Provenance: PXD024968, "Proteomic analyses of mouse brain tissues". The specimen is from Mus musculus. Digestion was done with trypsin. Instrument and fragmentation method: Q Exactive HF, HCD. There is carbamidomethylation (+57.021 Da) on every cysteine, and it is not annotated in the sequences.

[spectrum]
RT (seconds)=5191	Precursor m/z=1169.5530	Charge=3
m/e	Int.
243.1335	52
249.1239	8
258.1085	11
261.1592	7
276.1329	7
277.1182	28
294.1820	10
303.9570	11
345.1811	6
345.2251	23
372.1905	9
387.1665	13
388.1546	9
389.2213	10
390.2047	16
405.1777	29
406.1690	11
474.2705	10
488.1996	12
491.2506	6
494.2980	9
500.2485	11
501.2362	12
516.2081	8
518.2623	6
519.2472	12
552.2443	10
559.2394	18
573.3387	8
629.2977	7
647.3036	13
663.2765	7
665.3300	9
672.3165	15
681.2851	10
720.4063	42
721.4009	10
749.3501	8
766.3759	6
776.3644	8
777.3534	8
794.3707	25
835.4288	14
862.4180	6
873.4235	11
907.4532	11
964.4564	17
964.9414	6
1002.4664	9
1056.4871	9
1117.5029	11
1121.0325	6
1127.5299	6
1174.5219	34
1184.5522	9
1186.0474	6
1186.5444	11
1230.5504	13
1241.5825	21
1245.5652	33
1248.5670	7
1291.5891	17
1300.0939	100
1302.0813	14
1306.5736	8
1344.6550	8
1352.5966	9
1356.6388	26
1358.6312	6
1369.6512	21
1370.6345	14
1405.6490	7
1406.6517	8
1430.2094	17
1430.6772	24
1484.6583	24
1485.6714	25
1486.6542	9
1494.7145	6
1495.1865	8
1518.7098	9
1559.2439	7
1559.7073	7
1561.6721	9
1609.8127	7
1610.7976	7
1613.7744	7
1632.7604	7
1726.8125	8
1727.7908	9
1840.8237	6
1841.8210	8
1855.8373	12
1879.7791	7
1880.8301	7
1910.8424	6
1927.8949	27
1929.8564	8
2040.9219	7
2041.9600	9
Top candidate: IEFEQFLPMMQAISNNKDQGGYEDFVEGLR as its M+1 isotope
Certainty: 85%
Alternatives: none found
PTMs: none; Elemental formula: C155H233N39O50S2; Calculated monoisotopic mass: 3504.6330 Da; Bond coverage: 23 of 29; Taxon: Mus musculus; Observed mass: 3505.637 Da (M+1 peak); Stretches of unproven order: I1-E2, P8-M9, M10-Q11, N16-K17, G28-R30
Ions assigned:
b2 243.1335
internal-EF-CO 249.1239
internal-EQ 258.1085
internal-FL 261.1592
internal-QF 276.1329
internal-EF 277.1182
y3 345.2251
b3-H2O 372.1905
internal-FEQ-H2O 387.1665
b3 390.2047
internal-FEQ 405.1777
internal-QGGY 406.1690
y4 474.2705
internal-PMMQ 488.1996
a4 491.2506
b4-H2O 501.2362
internal-EQFL 518.2623
b4 519.2472
internal-FEQF 552.2443
internal-PMMQA 559.2394
y5 573.3387
b5-H2O 629.2977
b5 647.3036
internal-PMMQAI 672.3165
y6 720.4063
a6 766.3759
b6-H2O 776.3644
b6-NH3 777.3534
b6 794.3707
y7 835.4288
b7 907.4532
y8 964.4564
y19++ 1056.4871
y9 1127.5299
y10 1184.5522
y21++ 1186.0474
y21++ 13C 1186.5444
y11 1241.5825
b10-H2O 1248.5670
y23-NH3++ 1291.5891
y23++ 1300.0939
y12-NH3 1352.5966
y24++ 1356.6388
y12 1369.6512
y13 1484.6583
y26-NH3++ 1485.6714
y15 1726.8125
y16 1840.8237
y16 13C 1841.8210
y17-NH3 1910.8424
y17 1927.8949
y18 2040.9219